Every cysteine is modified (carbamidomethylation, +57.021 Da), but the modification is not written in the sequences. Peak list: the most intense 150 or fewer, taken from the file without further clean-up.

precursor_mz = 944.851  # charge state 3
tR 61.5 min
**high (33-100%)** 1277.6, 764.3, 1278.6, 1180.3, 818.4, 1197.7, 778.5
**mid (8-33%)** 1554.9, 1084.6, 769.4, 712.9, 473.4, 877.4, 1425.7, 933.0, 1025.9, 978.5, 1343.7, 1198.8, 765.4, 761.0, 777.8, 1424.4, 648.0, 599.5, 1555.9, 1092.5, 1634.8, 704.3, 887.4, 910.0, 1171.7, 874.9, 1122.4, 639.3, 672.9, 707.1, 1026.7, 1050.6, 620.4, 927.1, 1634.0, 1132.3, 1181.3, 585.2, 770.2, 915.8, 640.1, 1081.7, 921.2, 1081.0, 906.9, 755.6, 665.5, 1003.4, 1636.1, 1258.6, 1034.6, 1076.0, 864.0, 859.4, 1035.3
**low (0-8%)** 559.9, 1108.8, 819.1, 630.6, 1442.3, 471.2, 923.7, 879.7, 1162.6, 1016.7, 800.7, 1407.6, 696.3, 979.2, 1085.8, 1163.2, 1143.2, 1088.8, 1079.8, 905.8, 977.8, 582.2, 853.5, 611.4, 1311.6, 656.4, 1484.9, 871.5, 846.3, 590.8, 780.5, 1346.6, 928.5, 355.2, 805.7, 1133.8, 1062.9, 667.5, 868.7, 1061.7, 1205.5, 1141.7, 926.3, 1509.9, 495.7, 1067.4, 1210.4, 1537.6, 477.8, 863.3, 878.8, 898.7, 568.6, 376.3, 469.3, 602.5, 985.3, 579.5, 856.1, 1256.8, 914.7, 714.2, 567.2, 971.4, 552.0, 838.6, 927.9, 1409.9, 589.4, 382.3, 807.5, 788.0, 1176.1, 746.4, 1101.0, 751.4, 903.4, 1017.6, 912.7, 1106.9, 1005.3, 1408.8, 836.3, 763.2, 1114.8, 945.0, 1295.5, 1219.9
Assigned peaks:
ion	m/z
y12	1277.6
y7	764.3
y12 isotope	1278.6
b21++ or y11	1180.3
y15++	818.4
b10	1197.7
b13	1554.9
b9	1084.6
y13++	712.9
y4	473.4
y8	877.4
y9	978.5
b24++	1343.7
b10 isotope	1198.8
y7 isotope	765.4
b13++	777.8
b11++	648.0
b10++	599.5
b13 isotope	1555.9
y15	1634.8
y16++ or y23+++	874.9
y12++	639.3
y6	707.1
y5	620.4
y24+++	906.9
b18++	1034.6
y8-H2O	859.4
y11-H2O	1162.6
b9 isotope	1085.8
y3	376.3
ID: LPEQQKVFNLPLFPTTTIGSFPQTK with an M+1 precursor [almost certain]
PTMs: none
Chemical formula: C133H207N31O37
Share of listed intensity explained: 44%
Bonds covered: 14 of 24
Organism: Saccharomyces cerevisiae
Measured neutral mass: 2831.531 Da (M+1 peak)

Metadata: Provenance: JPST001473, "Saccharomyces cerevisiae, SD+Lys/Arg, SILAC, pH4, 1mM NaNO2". The sample derives from Saccharomyces cerevisiae. Sample conditions: material: whole cells; medium: SD medium pH 4.0 with arginine and lysine; time: 1 h; extract: SDS-PAGE gel slice, trypsin digest; silac mix: light untreated control and heavy 1 mM NaNO2. Proteolysis: trypsin. Tandem mass spectra were obtained on LTQ Orbitrap by means of CID fragmentation. Fragment tolerance: 0.5 m/z.